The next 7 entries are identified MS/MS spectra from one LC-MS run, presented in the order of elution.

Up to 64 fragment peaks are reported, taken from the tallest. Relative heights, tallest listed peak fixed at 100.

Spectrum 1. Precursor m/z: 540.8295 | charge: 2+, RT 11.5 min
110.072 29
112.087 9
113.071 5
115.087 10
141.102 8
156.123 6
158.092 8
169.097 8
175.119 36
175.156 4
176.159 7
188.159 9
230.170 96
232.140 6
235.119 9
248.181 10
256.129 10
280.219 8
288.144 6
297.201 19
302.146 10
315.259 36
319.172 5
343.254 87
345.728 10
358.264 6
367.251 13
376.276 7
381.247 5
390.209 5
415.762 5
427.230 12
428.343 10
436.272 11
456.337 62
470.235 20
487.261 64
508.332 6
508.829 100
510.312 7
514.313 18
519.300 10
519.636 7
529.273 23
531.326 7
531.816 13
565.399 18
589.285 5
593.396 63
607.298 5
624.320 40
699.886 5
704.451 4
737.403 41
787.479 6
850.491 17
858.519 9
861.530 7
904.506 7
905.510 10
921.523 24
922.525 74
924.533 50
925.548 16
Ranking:
#1 [+229.1629]-LIHPASGR via the M+1 peak (0.99)
Chemical formula: C45[13C]4H83N14[15N]O12
Explained intensity: 57%
Backbone bonds with an ion: 7 of 7
Source protein: Adenylate kinase 2, mitochondrial (AK2, A0A8V0Z310)
Residues: 150-157
Protein's organism: Gallus gallus
Explained peaks:
110.072 29 imm H
112.087 9 imm R-NH3
113.071 5 ?
115.087 10 ?
141.102 8 internal PA-CO
156.123 6 ?
158.092 8 y1-NH3
169.097 8 internal PA
175.119 36 y1
175.156 4 ?
176.159 7 ?
188.159 9 ?
230.170 96 tag ion
232.140 6 y2
235.119 9 internal HP
248.181 10 ?
256.129 10 internal PAS
280.219 8 ?
288.144 6 ?
297.201 19 ?
302.146 10 y3-NH3
315.259 36 a1
319.172 5 y3
343.254 87 b1
345.728 10 b4 2+
358.264 6 ?
367.251 13 ?
376.276 7 ?
381.247 5 b5 2+
390.209 5 y4
415.762 5 ?
427.230 12 ?
428.343 10 a2
436.272 11 ?
456.337 62 b2
470.235 20 y5-NH3
487.261 64 y5
508.332 6 ?
508.829 100 ?
510.312 7 ?
514.313 18 ?
519.300 10 ?
519.636 7 ?
529.273 23 ?
531.326 7 parent-H2O 2+
531.816 13 parent-NH3 2+
565.399 18 a3
589.285 5 ?
593.396 63 b3
607.298 5 y6-NH3
624.320 40 y6
699.886 5 ?
704.451 4 ?
737.403 41 y7
787.479 6 ?
850.491 17 ?
858.519 9 ?
861.530 7 ?
904.506 7 ?
905.510 10 ?
921.523 24 ?
922.525 74 ?
924.533 50 ?
925.548 16 ?

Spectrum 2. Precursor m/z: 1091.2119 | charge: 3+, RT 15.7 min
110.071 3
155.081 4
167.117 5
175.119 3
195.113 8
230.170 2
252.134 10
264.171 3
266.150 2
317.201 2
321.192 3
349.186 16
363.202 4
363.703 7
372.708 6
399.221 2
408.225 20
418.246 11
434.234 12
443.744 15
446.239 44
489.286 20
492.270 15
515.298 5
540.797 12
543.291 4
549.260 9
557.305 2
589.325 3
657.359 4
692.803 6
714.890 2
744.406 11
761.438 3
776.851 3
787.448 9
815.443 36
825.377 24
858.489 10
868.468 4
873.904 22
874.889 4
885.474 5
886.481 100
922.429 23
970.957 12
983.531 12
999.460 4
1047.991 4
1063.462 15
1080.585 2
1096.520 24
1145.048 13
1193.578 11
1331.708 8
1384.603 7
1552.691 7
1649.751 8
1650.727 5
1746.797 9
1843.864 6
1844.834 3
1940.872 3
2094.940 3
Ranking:
#1 [+229.1629]-STAPTGAAPPPPGPPPPPAPSHPSSGADDSATR (0.99)
Chemical formula: C139[13C]4H220N39[15N]O48
Explained intensity: 82%
Backbone bonds with an ion: 20 of 32
Source protein: Adenylyl cyclase-associated protein (CAP1, A0A1D5Q032)
Residues: 215-247
Protein's organism: Gallus gallus
Explained peaks:
110.071 3 imm H
155.081 4 internal PG
167.117 5 internal PP-CO
175.119 3 y1
195.113 8 internal PP
230.170 2 tag ion
252.134 10 internal PPG
264.171 3 ?
266.150 2 internal APP
317.201 2 b1
321.192 3 ?
349.186 16 internal PPPG
363.202 4 internal APPP
363.703 7 ?
372.708 6 ?
399.221 2 ?
408.225 20 ?
418.246 11 b2
434.234 12 y4
443.744 15 ?
446.239 44 internal PPPPG
489.286 20 b3
492.270 15 ?
515.298 5 ?
540.797 12 ?
543.291 4 internal PPPPGP
549.260 9 y5
557.305 2 internal PPPPPA
589.325 3 ?
657.359 4 ?
692.803 6 y14 2+
714.890 2 ?
744.406 11 b6
761.438 3 ?
776.851 3 y16 2+
787.448 9 a7
815.443 36 b7
825.377 24 y17 2+
858.489 10 a8
868.468 4 b8-H2O
873.904 22 y18 2+
874.889 4 ?
885.474 5 ?
886.481 100 b8
922.429 23 y19 2+
970.957 12 y20 2+
983.531 12 b9
999.460 4 y21 2+
1047.991 4 y22 2+
1063.462 15 y11
1080.585 2 b10
1096.520 24 y23 2+
1145.048 13 y24 2+
1193.578 11 y25 2+
1331.708 8 b13
1384.603 7 y14
1552.691 7 y16
1649.751 8 y17
1650.727 5 ?
1746.797 9 y18
1843.864 6 y19
1844.834 3 ?
1940.872 3 ?
2094.940 3 ?

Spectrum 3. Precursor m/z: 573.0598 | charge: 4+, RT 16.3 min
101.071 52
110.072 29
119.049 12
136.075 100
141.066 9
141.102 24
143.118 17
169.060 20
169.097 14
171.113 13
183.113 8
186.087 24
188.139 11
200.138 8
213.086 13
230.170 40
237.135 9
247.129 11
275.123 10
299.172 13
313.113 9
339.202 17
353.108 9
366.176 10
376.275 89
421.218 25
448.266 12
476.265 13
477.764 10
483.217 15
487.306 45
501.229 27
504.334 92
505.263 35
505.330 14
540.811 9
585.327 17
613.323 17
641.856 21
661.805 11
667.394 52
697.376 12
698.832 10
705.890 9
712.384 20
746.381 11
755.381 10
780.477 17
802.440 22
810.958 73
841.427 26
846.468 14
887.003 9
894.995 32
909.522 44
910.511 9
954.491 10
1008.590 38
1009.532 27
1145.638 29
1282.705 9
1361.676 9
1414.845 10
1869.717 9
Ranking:
#1 LGQSDPAPLQHHVEIYQK[+229.1629] (0.99)
Chemical formula: C100[13C]4H162N27[15N]O30
Explained intensity: 78%
Backbone bonds with an ion: 14 of 17
Source protein: Transketolase (TKT, F1P1A5)
Residues: 187-204
Protein's organism: Gallus gallus
Explained peaks:
101.071 52 imm Q
110.072 29 imm H
119.049 12 ?
136.075 100 imm Y
141.066 9 ?
141.102 24 internal PA-CO
143.118 17 a2
169.060 20 ?
169.097 14 internal PA
171.113 13 b2
183.113 8 ?
186.087 24 internal GQ
188.139 11 ?
200.138 8 ?
213.086 13 internal DP
230.170 40 tag ion
237.135 9 internal HV
247.129 11 internal HH-CO
275.123 10 internal HH
299.172 13 b3
313.113 9 ?
339.202 17 internal PLQ
353.108 9 ?
366.176 10 internal HVE
376.275 89 y1
421.218 25 ?
448.266 12 ?
476.265 13 ?
477.764 10 ?
483.217 15 b5-H2O
487.306 45 y2-NH3
501.229 27 b5
504.334 92 y2
505.263 35 internal VEIY
505.330 14 ?
540.811 9 ?
585.327 17 ?
613.323 17 internal PLQHH
641.856 21 y8 2+
661.805 11 ?
667.394 52 y3
697.376 12 y9-NH3 2+
698.832 10 ?
705.890 9 y9 2+
712.384 20 internal PLQHHV
746.381 11 b14-H2O 2+
755.381 10 b14 2+
780.477 17 y4
802.440 22 y11-NH3 2+
810.958 73 y11 2+
841.427 26 ?
846.468 14 y12 2+
887.003 9 ?
894.995 32 y13 2+
909.522 44 y5
910.511 9 ?
954.491 10 ?
1008.590 38 y6
1009.532 27 ?
1145.638 29 y7
1282.705 9 y8
1361.676 9 ?
1414.845 10 ?
1869.717 9 ?

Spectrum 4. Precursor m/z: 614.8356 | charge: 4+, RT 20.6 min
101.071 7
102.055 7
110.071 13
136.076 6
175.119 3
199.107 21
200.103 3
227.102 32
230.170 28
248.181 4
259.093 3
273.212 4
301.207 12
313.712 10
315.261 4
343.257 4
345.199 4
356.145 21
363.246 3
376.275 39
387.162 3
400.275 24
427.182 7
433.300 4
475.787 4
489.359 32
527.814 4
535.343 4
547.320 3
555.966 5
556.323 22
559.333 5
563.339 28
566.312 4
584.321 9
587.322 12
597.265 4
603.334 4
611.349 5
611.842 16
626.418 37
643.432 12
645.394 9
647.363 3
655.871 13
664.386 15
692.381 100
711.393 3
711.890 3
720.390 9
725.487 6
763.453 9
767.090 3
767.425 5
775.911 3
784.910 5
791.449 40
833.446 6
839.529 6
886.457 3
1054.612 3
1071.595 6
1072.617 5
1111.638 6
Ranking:
#1 [+229.1629]-AVYEVPEEAQGSQNVHLK[+229.1629] (0.99)
Chemical formula: C103[13C]8H176N26[15N]2O34
Explained intensity: 86%
Backbone bonds with an ion: 15 of 17
Explained peaks:
101.071 7 imm Q
102.055 7 imm E
110.071 13 imm H
136.076 6 imm Y
175.119 3 ?
199.107 21 internal PE-CO
200.103 3 internal AQ
227.102 32 internal PE
230.170 28 tag ion
248.181 4 ?
259.093 3 internal EE
273.212 4 a1
301.207 12 b1
313.712 10 y3 2+
315.261 4 ?
343.257 4 ?
345.199 4 ?
356.145 21 internal PEE
363.246 3 y4 2+
376.275 39 y1
387.162 3 internal GSQN
400.275 24 b2
427.182 7 internal PEEA
433.300 4 ?
475.787 4 y6-NH3 2+
489.359 32 y2
527.814 4 y7 2+
535.343 4 a3
547.320 3 y8-H2O 2+
555.966 5 y13 3+
556.323 22 y8 2+
559.333 5 ?
563.339 28 b3
566.312 4 ?
584.321 9 ?
587.322 12 ?
597.265 4 ?
603.334 4 ?
611.349 5 y9-H2O 2+
611.842 16 y9-NH3 2+
626.418 37 y3
643.432 12 ?
645.394 9 ?
647.363 3 y10-NH3 2+
655.871 13 y10 2+
664.386 15 a4
692.381 100 b4
711.393 3 y11-H2O 2+
711.890 3 y11-H2O 2+ isotope
720.390 9 y11 2+
725.487 6 y4
763.453 9 a5
767.090 3 ?
767.425 5 ?
775.911 3 y12-H2O 2+
784.910 5 y12 2+
791.449 40 b5
833.446 6 y13 2+
839.529 6 y5
886.457 3 ?
1054.612 3 y7
1071.595 6 ?
1072.617 5 ?
1111.638 6 y8

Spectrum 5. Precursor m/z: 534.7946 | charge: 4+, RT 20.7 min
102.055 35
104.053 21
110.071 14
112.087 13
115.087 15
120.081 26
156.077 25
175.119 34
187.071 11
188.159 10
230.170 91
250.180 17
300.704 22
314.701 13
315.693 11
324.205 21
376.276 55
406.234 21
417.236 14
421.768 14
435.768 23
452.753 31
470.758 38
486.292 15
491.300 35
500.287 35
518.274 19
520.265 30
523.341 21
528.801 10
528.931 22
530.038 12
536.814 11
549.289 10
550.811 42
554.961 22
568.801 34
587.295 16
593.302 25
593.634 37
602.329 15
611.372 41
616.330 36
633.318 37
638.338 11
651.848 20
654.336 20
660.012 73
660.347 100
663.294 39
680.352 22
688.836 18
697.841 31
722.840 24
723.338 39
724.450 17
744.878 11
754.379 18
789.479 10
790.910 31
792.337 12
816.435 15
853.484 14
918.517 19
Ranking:
#1 [+229.1629]-IRELEETMAGERDK[+229.1629] via the M+1 peak (0.99)
Chemical formula: C84[13C]8H157N23[15N]2O30S
Explained intensity: 51%
Backbone bonds with an ion: 12 of 13
Source protein: Lamin-B2 (LMNB2, A0A3Q2U596)
Residues: 372-385
Protein's organism: Gallus gallus
Explained peaks:
102.055 35 imm E
104.053 21 imm M
110.071 14 ?
112.087 13 imm R-NH3
115.087 15 ?
120.081 26 ?
156.077 25 ?
175.119 34 ?
187.071 11 internal GE
188.159 10 ?
230.170 91 tag ion
250.180 17 b2 2+
300.704 22 ?
314.701 13 b3 2+
315.693 11 y3-NH3 2+
324.205 21 y3 2+
376.276 55 y1
406.234 21 ?
417.236 14 y5 2+
421.768 14 ?
435.768 23 b5 2+
452.753 31 y6 2+
470.758 38 ?
486.292 15 ?
491.300 35 y2
500.287 35 b6 2+
518.274 19 y7 2+
520.265 30 ?
523.341 21 ?
528.801 10 ?
528.931 22 ?
530.038 12 parent-H2O 4+
536.814 11 ?
549.289 10 ?
550.811 42 b7 2+
554.961 22 ?
568.801 34 y8 2+
587.295 16 b13 3+
593.302 25 ?
593.634 37 ?
602.329 15 ?
611.372 41 b3-NH3
616.330 36 b8 2+
633.318 37 y9 2+
638.338 11 ?
651.848 20 b9 2+
654.336 20 ?
660.012 73 ?
660.347 100 ?
663.294 39 ?
680.352 22 b10 2+
688.836 18 y10-H2O 2+
697.841 31 y10 2+
722.840 24 ?
723.338 39 ?
724.450 17 b4-NH3
744.878 11 b11 2+
754.379 18 y11 2+
789.479 10 ?
790.910 31 ?
792.337 12 ?
816.435 15 y5-NH3
853.484 14 b5-NH3
918.517 19 ?

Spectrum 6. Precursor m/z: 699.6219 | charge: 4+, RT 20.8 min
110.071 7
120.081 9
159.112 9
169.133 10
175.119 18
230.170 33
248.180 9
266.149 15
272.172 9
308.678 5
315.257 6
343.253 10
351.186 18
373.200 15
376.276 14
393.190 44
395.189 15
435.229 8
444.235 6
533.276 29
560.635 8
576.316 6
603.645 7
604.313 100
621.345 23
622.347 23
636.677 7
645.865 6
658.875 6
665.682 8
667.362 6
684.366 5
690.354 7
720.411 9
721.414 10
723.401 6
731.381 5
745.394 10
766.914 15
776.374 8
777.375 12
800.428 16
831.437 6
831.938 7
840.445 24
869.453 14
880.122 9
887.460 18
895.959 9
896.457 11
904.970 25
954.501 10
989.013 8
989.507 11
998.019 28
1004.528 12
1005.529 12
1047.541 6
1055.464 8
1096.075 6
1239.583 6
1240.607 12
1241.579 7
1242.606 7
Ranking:
#1 [+229.1629]-SSEAPVSVEFSEVK[+229.1629]DESTRPR via the M+1 peak (0.99)
Chemical formula: C114[13C]8H198N30[15N]2O42
Explained intensity: 58%
Backbone bonds with an ion: 14 of 20
Source protein: Microtubule associated protein 1B (MAP1B, A0A8V0YEB8)
Residues: 1441-1461
Protein's organism: Gallus gallus
Explained peaks:
110.071 7 ?
120.081 9 imm F
159.112 9 ?
169.133 10 ?
175.119 18 y1
230.170 33 tag ion
248.180 9 ?
266.149 15 ?
272.172 9 y2
308.678 5 y5 2+
315.257 6 ?
343.253 10 ?
351.186 18 ?
373.200 15 y6 2+
376.276 14 ?
393.190 44 ?
395.189 15 ?
435.229 8 ?
444.235 6 ?
533.276 29 b3
560.635 8 y12 3+
576.316 6 a4
603.645 7 y13 3+
604.313 100 b4
621.345 23 ?
622.347 23 ?
636.677 7 y14 3+
645.865 6 ?
658.875 6 y9 2+
665.682 8 y15 3+
667.362 6 ?
684.366 5 ?
690.354 7 ?
720.411 9 ?
721.414 10 ?
723.401 6 y10 2+
731.381 5 ?
745.394 10 y6
766.914 15 y11 2+
776.374 8 ?
777.375 12 ?
800.428 16 b6
831.437 6 y12-H2O 2+
831.938 7 y12-NH3 2+
840.445 24 y12 2+
869.453 14 b7-H2O
880.122 9 ?
887.460 18 b7
895.959 9 y13-H2O 2+
896.457 11 y13-NH3 2+
904.970 25 y13 2+
954.501 10 y14 2+
989.013 8 y15-H2O 2+
989.507 11 y15-NH3 2+
998.019 28 y15 2+
1004.528 12 ?
1005.529 12 ?
1047.541 6 y16 2+
1055.464 8 ?
1096.075 6 y17 2+
1239.583 6 ?
1240.607 12 ?
1241.579 7 ?
1242.606 7 ?

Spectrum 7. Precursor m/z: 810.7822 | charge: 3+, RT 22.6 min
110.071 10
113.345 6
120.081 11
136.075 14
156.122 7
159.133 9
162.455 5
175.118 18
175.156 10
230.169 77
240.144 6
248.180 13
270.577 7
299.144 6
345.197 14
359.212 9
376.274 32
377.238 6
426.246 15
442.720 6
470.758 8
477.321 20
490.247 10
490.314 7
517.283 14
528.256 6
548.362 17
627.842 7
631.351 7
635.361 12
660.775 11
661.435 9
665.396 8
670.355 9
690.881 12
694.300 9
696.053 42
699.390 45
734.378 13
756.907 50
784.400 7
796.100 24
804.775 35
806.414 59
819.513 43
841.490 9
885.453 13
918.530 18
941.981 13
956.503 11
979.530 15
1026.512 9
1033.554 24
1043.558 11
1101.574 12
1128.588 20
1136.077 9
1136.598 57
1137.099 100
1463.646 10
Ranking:
#1 [+229.1629]-DK[+229.1629]TDDQVTIDSALATK[+229.1629] and a sodium ion in place of a proton (+21.982 Da), position not fixed by the fragments (0.90)
Explained peaks:
110.071 10 ?
113.345 6 ?
120.081 11 ?
136.075 14 ?
156.122 7 ?
159.133 9 ?
162.455 5 ?
175.118 18 ?
175.156 10 ?
230.169 77 tag ion
240.144 6 ?
248.180 13 ?
270.577 7 ?
299.144 6 ?
345.197 14 b1
359.212 9 ?
376.274 32 y1
377.238 6 ?
426.246 15 ?
442.720 6 ?
470.758 8 ?
477.321 20 y2
490.247 10 ?
490.314 7 ?
517.283 14 b5 2+
528.256 6 ?
548.362 17 y3
627.842 7 ?
631.351 7 ?
635.361 12 y10 2+
660.775 11 ?
661.435 9 y4
665.396 8 ?
670.355 9 ?
690.881 12 y11-NH3 2+
694.300 9 ?
696.053 42 y15 3+
699.390 45 y11 2+
734.378 13 ?
756.907 50 y12 2+
784.400 7 ?
796.100 24 ?
804.775 35 parent-H2O 3+
806.414 59 b10 2+
819.513 43 y6
841.490 9 ?
885.453 13 b12 2+
918.530 18 b4
941.981 13 b13 2+
956.503 11 ?
979.530 15 ?
1026.512 9 ?
1033.554 24 b5
1043.558 11 y15 2+
1101.574 12 ?
1128.588 20 ?
1136.077 9 ?
1136.598 57 ?
1137.099 100 ?
1463.646 10 ?

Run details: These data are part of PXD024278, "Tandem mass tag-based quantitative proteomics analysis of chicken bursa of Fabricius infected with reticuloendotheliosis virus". Species of origin: Gallus gallus. The sample: strain: specific-pathogen-free chicken; material: bursa of Fabricius; fraction: 8. The proteins had been digested by trypsin. Instrument: Q Exactive Plus; fragmentation: HCD.